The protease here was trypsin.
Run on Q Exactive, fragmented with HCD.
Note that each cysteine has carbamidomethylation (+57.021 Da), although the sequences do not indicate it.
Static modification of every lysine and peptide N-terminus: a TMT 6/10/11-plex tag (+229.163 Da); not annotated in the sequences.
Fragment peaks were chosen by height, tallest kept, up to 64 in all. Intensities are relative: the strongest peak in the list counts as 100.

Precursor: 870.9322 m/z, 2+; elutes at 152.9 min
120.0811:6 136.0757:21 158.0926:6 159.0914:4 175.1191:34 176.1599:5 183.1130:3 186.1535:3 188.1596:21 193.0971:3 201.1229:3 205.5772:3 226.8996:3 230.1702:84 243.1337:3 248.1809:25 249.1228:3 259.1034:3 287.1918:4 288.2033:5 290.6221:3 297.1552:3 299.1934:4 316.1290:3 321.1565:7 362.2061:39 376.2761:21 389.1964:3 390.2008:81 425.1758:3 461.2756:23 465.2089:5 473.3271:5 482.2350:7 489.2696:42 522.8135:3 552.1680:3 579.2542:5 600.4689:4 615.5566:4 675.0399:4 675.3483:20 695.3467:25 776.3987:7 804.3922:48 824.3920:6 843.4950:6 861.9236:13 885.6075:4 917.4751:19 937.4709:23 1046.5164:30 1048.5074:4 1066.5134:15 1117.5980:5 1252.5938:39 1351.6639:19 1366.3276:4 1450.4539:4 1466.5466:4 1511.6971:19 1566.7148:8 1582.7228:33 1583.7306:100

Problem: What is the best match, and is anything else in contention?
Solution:
  CVWEIEVNSGYR, probability 99%

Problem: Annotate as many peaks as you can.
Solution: 136.0757 (imm. Y); 158.0926 (y(1)-NH3); 159.0914 (imm. W); 175.1191 (y(1)); 230.1702 (cleaved tag); 243.1337 (int. EI); 259.1034 (int. NSG); 316.1290 (int. WE); 321.1565 (y(2)-NH3); 362.2061 (a(1)); 390.2008 (b(1)); 461.2756 (a(2)); 465.2089 (y(4)-NH3); 482.2350 (y(4)); 489.2696 (b(2)); 579.2542 (y(5)-NH3); 675.3483 (b(3)); 695.3467 (y(6)); 776.3987 (a(4)); 804.3922 (b(4)); 824.3920 (y(7)); 861.9236 (parent-H2O++); 917.4751 (b(5)); 937.4709 (y(8)); 1046.5164 (b(6)); 1048.5074 (y(9)-H2O); 1066.5134 (y(9)); 1252.5938 (y(10)); 1351.6639 (y(11))